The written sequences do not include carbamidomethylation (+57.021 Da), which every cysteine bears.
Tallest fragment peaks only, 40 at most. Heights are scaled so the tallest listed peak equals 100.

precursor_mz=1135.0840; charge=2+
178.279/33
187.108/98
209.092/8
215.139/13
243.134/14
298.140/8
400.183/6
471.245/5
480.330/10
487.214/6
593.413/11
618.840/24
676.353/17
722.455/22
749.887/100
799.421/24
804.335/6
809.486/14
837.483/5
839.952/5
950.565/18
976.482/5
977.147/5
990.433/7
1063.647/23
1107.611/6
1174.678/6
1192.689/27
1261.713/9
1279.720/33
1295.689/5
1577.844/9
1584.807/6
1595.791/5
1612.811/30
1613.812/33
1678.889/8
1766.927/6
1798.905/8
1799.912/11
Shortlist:
1. ELIDPRLIIESPSNTSSTEPA, firm, 99%
Molecular formula: C97H161N25O37; Calculated monoisotopic mass: 2268.1485 Da; Error: +2.2 ppm; Intensity explained: 55%; Backbone bonds with an ion: 10 of 20; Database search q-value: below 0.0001; Source protein: Coilin (COIL, P38432); Protein positions: 556-576; Organism: Homo sapiens; Neutral mass: 2268.153 Da; Order taken from the database: E1-L2, I3-D4, P5-L7, P12-N14, S16-E19, P20-A21
Peak assignments:
187.108 → y2 +PA
990.433 → y10
1798.905 → y17
243.134 → b2 +EL
471.245 → b4 +ID
837.483 → b7 +PRL
950.565 → b8 +I
1063.647 → b9 +I
1192.689 → b10 +E
1279.720 → b11 +S
1577.844 → b14 +PSN
1678.889 → b15 +T
839.952 → b15++
298.140 → y3-H2O
1174.678 → b10-H2O
1261.713 → b11-H2O
215.139 → a2
809.486 → a7
400.183 → internal PSNT
480.330 → internal PRLI
487.214 → internal PSNTS
593.413 → internal PRLII
722.455 → internal PRLIIE
1799.912 → y17 13C

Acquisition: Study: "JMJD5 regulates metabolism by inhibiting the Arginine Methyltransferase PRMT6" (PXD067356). Organisms in this study: Homo sapiens and Mus musculus. Experimental condition: genotype: JMJD5 catalytically dead mutant. The digesting enzyme was trypsin. Fragmentation: HCD; instrument: Orbitrap Fusion Lumos.